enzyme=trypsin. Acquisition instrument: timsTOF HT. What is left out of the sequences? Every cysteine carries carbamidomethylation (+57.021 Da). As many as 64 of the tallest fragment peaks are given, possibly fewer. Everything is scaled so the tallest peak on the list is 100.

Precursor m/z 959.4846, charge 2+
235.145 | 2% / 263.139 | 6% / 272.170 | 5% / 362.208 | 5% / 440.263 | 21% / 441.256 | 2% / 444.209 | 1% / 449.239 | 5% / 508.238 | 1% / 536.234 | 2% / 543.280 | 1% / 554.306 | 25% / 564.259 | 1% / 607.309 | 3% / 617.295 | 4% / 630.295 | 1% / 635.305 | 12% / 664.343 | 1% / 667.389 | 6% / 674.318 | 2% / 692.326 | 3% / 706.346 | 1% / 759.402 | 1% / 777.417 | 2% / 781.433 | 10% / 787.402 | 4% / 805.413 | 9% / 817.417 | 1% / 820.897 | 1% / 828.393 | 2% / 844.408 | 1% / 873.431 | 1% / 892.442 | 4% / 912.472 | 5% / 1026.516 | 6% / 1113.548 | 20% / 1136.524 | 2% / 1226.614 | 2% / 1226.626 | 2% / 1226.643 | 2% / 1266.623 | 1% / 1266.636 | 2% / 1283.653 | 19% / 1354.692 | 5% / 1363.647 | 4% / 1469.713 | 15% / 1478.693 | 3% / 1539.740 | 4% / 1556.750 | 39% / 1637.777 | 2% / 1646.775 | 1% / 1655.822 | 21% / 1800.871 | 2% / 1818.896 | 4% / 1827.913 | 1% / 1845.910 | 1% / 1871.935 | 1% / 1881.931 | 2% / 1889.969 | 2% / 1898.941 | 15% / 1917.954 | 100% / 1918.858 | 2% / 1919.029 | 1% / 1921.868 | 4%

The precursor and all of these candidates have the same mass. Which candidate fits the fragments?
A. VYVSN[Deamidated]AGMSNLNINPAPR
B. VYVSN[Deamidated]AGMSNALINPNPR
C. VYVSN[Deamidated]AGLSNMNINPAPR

Answer C: VYVSN[Deamidated]AGLSNMNINPAPR.

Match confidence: 0.99
Assigned peaks:
y2: 272.17
y4: 440.26
y5: 554.31
y6: 667.39
y7: 781.43
y8: 912.47
y9: 1026.52
y10: 1113.55
y11: 1226.63
y12: 1283.65
y13: 1354.69
y14: 1469.71
y15: 1556.75
y16: 1655.82
y17: 1818.90
b2: 263.14
b3: 362.21
b4: 449.24
b6: 635.31
b7: 692.33
b8: 805.41
b9: 892.44
b14: 1478.69
b16: 1646.78
y12-NH3: 1266.62
y17-H2O: 1800.87
b6-H2O: 617.30
b7-H2O: 674.32
b8-H2O: 787.40
a2: 235.15
a6: 607.31
a8: 777.42
precursor: 1917.95